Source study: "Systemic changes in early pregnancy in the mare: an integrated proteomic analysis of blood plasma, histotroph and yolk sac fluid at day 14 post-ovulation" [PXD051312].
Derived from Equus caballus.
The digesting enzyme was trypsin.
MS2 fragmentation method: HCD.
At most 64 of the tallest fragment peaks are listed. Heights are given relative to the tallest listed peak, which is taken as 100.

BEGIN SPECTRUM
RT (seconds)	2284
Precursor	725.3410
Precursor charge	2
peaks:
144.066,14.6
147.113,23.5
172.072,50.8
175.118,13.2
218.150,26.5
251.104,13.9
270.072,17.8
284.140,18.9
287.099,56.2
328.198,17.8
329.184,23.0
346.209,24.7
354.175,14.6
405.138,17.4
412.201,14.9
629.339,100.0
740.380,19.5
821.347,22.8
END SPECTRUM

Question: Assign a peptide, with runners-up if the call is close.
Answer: GNDYDKQPWQAK
Confidence: high, 99%

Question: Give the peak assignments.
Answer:
* 147.11 = y1
* 172.07 = b2
* 218.15 = y2
* 270.07 = b3-NH3
* 284.14 = int PW
* 287.10 = b3
* 328.20 = y3-H2O
* 329.18 = y3-NH3
* 346.21 = y3
* 412.20 = int QPW
* 629.34 = y5
* 740.38 = y6-NH3
* 821.35 = b7

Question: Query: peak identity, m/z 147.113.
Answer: The identity of the m/z 147.113 peak is y1: the last residue (K), charge 1+.